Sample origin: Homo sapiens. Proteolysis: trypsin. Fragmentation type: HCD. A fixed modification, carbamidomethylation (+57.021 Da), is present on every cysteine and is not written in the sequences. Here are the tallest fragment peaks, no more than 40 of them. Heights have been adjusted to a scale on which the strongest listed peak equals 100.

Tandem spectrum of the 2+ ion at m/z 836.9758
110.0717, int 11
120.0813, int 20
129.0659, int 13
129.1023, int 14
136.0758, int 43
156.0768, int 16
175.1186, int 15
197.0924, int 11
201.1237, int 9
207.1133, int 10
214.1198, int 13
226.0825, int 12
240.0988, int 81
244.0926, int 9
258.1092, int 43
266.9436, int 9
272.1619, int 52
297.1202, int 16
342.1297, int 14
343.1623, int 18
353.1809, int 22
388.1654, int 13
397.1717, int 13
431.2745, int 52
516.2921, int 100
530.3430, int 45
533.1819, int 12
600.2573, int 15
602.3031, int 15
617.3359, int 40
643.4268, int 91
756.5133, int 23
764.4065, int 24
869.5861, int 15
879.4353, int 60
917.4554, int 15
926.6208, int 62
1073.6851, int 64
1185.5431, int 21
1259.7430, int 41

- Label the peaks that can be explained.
  643.43 -> y5 | 240.10 -> EAG-H2O internal | 1073.69 -> y9 | 926.62 -> y8 | 431.27 -> y3 | 530.34 -> y4 | 258.11 -> EAG internal | 1259.74 -> y11 | 756.51 -> y6 | 120.08 -> imm(F) | 343.16 -> b3 | 869.59 -> y7 | 600.26 -> b6 | 129.10 -> y1-H2O | 214.12 -> b2 | 397.17 -> b4-NH3 | 129.07 -> AG internal | 226.08 -> NE-H2O internal | 197.09 -> b2-NH3 | 244.09 -> NE internal

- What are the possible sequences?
  VNEAGEFGLILVQRK, very strong